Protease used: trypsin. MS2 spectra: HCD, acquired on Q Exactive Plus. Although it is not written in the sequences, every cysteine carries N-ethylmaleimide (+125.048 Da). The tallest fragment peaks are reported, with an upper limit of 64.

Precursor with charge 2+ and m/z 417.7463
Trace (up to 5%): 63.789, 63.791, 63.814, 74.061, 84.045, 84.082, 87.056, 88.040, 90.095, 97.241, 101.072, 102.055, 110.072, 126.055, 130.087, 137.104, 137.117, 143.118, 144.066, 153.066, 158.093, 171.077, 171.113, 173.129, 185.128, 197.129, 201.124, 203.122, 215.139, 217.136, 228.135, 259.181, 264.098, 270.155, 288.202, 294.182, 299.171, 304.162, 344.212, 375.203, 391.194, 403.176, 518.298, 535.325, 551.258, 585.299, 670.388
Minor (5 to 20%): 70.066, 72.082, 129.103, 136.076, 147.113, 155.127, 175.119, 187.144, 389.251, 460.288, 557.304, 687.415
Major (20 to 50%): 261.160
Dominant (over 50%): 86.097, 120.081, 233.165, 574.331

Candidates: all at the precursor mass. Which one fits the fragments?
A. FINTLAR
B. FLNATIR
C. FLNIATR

B, peptide FLNATIR. Count the b and y ions that match: 7 for A, 9 for B and 7 for C.

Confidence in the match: 99%
Fragment annotation:
74.061: Imm-T
86.097: Imm-L/I
87.056: Imm-N
120.081: Imm-F
158.093: y1-NH3+
175.119: y1+
187.144: internal TI-CO
197.129: internal TI-H2O
215.139: internal TI
228.135: internal LN
233.165: a2+
261.160: b2+
288.202: y2+
299.171: internal LNA
344.212: y6++
375.203: b3+
389.251: y3+
460.288: y4+
557.304: y5-NH3+
574.331: y5+
670.388: y6-NH3+
687.415: y6+